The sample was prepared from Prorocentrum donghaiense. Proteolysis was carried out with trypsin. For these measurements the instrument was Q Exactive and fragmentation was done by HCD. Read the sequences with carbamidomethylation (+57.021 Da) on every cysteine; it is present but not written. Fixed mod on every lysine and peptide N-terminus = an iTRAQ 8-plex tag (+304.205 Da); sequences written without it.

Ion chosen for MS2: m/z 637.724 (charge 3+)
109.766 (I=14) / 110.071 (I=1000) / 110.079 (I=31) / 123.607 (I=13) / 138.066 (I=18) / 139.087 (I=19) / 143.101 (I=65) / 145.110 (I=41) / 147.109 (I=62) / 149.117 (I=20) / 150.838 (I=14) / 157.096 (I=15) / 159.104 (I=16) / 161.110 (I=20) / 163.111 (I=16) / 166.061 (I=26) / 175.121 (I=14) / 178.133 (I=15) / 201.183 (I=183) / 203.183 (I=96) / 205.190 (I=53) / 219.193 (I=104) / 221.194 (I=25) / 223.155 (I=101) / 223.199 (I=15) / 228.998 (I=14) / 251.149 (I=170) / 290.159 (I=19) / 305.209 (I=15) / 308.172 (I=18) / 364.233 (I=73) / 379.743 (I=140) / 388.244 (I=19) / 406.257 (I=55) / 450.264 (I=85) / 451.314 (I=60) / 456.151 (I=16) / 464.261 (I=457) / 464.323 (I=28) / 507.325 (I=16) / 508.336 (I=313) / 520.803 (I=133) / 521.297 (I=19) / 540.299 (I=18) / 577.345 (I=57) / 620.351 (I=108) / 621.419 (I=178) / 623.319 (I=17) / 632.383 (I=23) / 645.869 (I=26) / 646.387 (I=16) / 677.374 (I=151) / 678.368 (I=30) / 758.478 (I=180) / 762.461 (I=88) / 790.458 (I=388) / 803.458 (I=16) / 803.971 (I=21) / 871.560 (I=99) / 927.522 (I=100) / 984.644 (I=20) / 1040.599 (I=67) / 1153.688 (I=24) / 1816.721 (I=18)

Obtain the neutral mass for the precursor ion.
1910.150 Da, which is the difference m/z − 1.00728 multiplied by 3.

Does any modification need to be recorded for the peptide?
No reportable modification.

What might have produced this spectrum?
TVDGIHIIHLGK [confident, 99%]

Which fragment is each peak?
  110.07 imm H
  223.16 internal IH-CO
  251.15 internal IH
  305.21 whole tag
  308.17 internal GIH
  364.23 internal IHI
  379.74 y4 2+
  406.26 b1
  451.31 y1
  464.26 b6 2+
  508.34 y2
  520.80 b7 2+
  577.35 b8 2+
  620.35 b3
  621.42 y3
  645.87 b9 2+
  677.37 b4
  758.48 y4
  762.46 a5
  790.46 b5
  871.56 y5
  927.52 b6
  984.64 y6
  1040.60 b7
  1153.69 b8

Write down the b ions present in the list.
b1, b3, b4, b5, b6, b7, b8 and b9.